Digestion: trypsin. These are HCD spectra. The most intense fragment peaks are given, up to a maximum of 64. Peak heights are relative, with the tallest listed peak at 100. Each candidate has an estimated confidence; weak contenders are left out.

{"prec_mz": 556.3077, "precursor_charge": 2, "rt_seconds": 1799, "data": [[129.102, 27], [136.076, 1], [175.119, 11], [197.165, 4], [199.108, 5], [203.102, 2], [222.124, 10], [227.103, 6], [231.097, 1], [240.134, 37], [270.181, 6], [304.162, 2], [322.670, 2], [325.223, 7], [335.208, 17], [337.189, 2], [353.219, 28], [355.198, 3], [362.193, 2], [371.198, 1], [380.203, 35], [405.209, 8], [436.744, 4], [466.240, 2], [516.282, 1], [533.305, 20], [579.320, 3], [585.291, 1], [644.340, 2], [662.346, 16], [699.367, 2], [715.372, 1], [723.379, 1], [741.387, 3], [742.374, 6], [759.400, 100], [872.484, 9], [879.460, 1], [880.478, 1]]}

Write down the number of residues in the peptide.
9 residues in total.

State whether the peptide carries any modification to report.
Yes. Modification list: cyclisation to pyroglutamate on the N-terminus.

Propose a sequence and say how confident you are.
[Gln->pyro-Glu]-QKLPEKTER (99%)

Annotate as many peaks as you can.
175.12 is y1 | 199.11 is int. PE-CO | 203.10 is int. TE-CO | 222.12 is b2-H2O | 227.10 is int. PE | 231.10 is int. TE | 240.13 is b2 | 304.16 is y2 | 322.67 is y5-H2O++ | 325.22 is a3 | 335.21 is b3-H2O | 337.19 is int. PEK-H2O | 353.22 is b3 | 355.20 is int. PEK | 371.20 is y6-H2O++ | 380.20 is y6++ | 405.21 is y3 | 436.74 is y7++ | 516.28 is y4-NH3 | 533.31 is y4 | 585.29 is int. PEKTE | 644.34 is y5-H2O | 662.35 is y5 | 741.39 is y6-H2O | 742.37 is y6-NH3 | 759.40 is y6 | 872.48 is y7

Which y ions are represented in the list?
y1, y2, y3, y4, y5, y6 and y7.

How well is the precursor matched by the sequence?
Compared with the calculated m/z (556.3089), the error amounts to -2.2 ppm.